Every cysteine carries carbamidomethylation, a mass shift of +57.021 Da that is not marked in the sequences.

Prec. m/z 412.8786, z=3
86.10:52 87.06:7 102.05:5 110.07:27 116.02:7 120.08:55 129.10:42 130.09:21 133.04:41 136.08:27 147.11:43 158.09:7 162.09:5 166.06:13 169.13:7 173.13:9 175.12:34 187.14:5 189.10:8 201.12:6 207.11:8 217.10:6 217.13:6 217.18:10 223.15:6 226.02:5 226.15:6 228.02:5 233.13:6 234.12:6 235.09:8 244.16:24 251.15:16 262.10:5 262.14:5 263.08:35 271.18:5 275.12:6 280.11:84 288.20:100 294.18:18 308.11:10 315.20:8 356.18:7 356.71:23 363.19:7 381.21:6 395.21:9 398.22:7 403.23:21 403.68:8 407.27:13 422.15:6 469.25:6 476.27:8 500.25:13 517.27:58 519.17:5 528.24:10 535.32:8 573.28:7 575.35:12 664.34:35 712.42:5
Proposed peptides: {"NGTDKDAGALFK": "high"}
Modifications: none; Formula: C53H85N15O19; Monoisotopic mass: 1235.6146 Da; Share of listed intensity explained: 24%; Cleavages seen: 4 of 11; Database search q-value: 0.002; Protein match: Caspase-7 (Casp7, P97864); Location: 88-99; Residues the ladder does not order: N1-A7, G8-A9
Assignments:
* 147.11 = y1
* 294.18 = y2
* 407.27 = y3
* 535.32 = y5
* 129.10 = y1-H2O
* 130.09 = y1-NH3
* 87.06 = a1
* 86.10 = immonium L/I
* 120.08 = immonium F

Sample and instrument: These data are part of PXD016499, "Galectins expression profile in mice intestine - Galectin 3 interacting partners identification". The sample originates from Mus musculus. The sample: strain: C57BL/6; material: jejunum enterocytes. Protein cleavage by trypsin. The data were collected using HCD fragmentation.